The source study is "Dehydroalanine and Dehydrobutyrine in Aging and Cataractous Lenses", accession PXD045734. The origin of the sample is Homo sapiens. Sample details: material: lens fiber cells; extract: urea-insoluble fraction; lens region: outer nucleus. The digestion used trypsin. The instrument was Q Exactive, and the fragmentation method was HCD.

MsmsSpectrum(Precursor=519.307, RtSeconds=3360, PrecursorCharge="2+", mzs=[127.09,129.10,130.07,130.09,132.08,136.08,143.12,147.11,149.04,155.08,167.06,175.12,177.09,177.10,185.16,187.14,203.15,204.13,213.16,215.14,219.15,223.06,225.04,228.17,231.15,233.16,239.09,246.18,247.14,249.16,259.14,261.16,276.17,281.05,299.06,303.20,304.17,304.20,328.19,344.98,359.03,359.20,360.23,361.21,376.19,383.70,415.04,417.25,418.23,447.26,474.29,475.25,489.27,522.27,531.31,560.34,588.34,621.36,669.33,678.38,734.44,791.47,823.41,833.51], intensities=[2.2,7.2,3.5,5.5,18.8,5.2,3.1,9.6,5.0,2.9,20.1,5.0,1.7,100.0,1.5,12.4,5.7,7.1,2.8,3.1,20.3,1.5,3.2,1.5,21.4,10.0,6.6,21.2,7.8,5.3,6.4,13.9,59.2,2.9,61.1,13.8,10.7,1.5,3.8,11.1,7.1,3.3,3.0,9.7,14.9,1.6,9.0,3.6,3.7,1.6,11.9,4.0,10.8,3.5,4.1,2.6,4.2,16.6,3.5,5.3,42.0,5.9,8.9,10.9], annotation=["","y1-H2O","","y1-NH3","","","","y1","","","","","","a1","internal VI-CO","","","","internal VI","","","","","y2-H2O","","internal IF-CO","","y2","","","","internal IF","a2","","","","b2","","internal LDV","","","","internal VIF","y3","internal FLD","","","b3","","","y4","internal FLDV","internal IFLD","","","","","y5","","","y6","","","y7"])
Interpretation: [+57.0215]-FVIFLDVK (confidence 0.40)
Precursor neutral mass: 1036.599 Da